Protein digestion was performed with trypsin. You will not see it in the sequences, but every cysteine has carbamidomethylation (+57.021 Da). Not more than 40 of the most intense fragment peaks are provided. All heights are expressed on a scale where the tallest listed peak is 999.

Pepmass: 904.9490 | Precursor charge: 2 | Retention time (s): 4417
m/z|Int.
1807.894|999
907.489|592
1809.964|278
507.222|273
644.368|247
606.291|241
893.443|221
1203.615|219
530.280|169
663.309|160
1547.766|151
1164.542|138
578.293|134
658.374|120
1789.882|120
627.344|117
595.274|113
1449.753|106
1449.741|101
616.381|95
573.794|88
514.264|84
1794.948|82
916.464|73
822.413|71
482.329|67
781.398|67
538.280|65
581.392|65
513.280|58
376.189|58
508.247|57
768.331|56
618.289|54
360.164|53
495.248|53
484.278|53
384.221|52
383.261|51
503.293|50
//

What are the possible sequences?
- VMEFVGPGVANLSADFR: 0.99

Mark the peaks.
b3 = 360.164 | b4 = 507.222 | y4 = 508.247 | y11^2+ = 573.794 | a5 = 578.293 | y5 = 595.274 | b5 = 606.291 | b6 = 663.309 | y15-17^2+ = 781.398 | y7 = 822.413 | y8 = 893.443 | b9 = 916.464 | y12 = 1203.615 | y14 = 1449.753

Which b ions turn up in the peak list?
b3, b4, b5, b6 and b9.

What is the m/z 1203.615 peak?
The signal at m/z 1203.615 is annotated y12: the last 12 residues (GPGVANLSADFR), charge 1+.

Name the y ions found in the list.
y4, y5, y7, y8, y11, y12 and y14.